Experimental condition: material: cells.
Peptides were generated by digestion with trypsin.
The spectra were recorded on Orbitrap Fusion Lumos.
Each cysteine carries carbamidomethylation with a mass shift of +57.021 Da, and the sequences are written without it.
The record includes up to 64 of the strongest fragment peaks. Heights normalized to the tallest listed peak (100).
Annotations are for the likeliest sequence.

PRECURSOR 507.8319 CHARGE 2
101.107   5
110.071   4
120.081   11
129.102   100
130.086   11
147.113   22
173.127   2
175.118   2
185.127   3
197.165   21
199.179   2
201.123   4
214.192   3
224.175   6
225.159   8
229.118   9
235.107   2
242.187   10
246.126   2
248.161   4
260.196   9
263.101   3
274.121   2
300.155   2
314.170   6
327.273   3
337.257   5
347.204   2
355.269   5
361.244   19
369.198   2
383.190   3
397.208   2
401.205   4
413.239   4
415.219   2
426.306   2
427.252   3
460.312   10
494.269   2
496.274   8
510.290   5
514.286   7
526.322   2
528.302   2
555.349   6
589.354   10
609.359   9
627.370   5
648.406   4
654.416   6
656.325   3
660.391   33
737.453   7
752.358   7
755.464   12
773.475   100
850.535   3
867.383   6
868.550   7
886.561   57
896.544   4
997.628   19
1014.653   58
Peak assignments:
y1 +K 147.113
y2 +L 260.196
y3 +T 361.244
y4 +V 460.312
y5 +E 589.354
y6 +A 660.391
y7 +L 773.475
y8 +L 886.561
b2 +KL 242.187
b3 +L 355.269
b4 +A 426.306
b5 +E 555.349
b6 +V 654.416
b7 +T 755.464
b8 +L 868.550
y1-H2O 129.102
y1-NH3 130.086
b2-H2O 224.175
b2-NH3 225.159
b3-H2O 337.257
b7-H2O 737.453
b8-H2O 850.535
a1 101.107
a2 214.192
a3 327.273
precursor 1014.653
VT-CO internal 173.127
LA internal 185.127
VT internal 201.123
EV internal 229.118
AEV internal 300.155
LAE internal 314.170
AEVT internal 401.205
LAEV internal 413.239
LLAE internal 427.252
Peptide: KLLAEVTLK, confident
Modified residues: none
Calculated monoisotopic mass: 1013.6485 Da
Neutral mass: 1013.649 Da